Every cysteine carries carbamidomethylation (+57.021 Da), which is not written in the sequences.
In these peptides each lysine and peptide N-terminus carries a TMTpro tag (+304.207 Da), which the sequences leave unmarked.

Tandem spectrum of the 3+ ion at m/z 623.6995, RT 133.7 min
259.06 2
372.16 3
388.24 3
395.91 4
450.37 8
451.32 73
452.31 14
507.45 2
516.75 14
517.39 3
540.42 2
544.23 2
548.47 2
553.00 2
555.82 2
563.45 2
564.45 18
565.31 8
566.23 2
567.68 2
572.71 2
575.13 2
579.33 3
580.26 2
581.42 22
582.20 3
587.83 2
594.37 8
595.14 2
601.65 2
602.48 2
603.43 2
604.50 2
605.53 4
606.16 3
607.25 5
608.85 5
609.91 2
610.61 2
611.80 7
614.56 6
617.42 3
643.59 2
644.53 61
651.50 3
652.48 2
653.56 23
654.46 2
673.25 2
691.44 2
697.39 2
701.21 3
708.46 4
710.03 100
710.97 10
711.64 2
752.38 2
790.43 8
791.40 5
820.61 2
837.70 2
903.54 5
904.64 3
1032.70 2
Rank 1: DASLVLEESGLK - almost certain
Modifications: only the fixed ones
Calculated mass: 1868.0752 Da
Precursor mass error: +0.8 ppm
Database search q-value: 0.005
Residues whose order the peaks leave open: D1-V5, S9-G10
Matched peaks:
259.06 2 unassigned
372.16 3 unassigned
388.24 3 unassigned
395.91 4 unassigned
450.37 8 unassigned
451.32 73 y1
452.31 14 unassigned
507.45 2 unassigned
516.75 14 b7^2
517.39 3 unassigned
540.42 2 y7^2
544.23 2 unassigned
548.47 2 unassigned
553.00 2 unassigned
555.82 2 unassigned
563.45 2 unassigned
564.45 18 y2
565.31 8 y2 isotope
566.23 2 unassigned
567.68 2 unassigned
572.71 2 unassigned
575.13 2 unassigned
579.33 3 unassigned
580.26 2 unassigned
581.42 22 unassigned
582.20 3 unassigned
587.83 2 unassigned
594.37 8 unassigned
595.14 2 unassigned
601.65 2 unassigned
602.48 2 unassigned
603.43 2 y3-H2O
604.50 2 unassigned
605.53 4 unassigned
606.16 3 unassigned
607.25 5 unassigned
608.85 5 unassigned
609.91 2 unassigned
610.61 2 unassigned
611.80 7 unassigned
614.56 6 unassigned
617.42 3 unassigned
643.59 2 unassigned
644.53 61 b10-H2O^2
651.50 3 unassigned
652.48 2 unassigned
653.56 23 b10^2
654.46 2 unassigned
673.25 2 unassigned
691.44 2 unassigned
697.39 2 unassigned
701.21 3 unassigned
708.46 4 y4
710.03 100 b11^2
710.97 10 unassigned
711.64 2 unassigned
752.38 2 unassigned
790.43 8 b5
791.40 5 b5 isotope
820.61 2 unassigned
837.70 2 unassigned
903.54 5 b6
904.64 3 b6 isotope
1032.70 2 unassigned

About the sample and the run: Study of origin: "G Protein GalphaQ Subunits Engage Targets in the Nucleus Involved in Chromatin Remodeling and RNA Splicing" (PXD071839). The material is from Homo sapiens. Recorded for this sample: strain: HEK293A; material: cells; extract: streptavidin pulldown of biotinylated proteins; multiplexed conditions: Galphaq(Q209L)-TurboID, Galphaq(wild type)-TurboID, TurboID-CaaX control. Digestion protease: trypsin. The spectra come from Orbitrap Fusion, and fragmentation was by CID. Expect fragment mass errors of up to 0.5 m/z.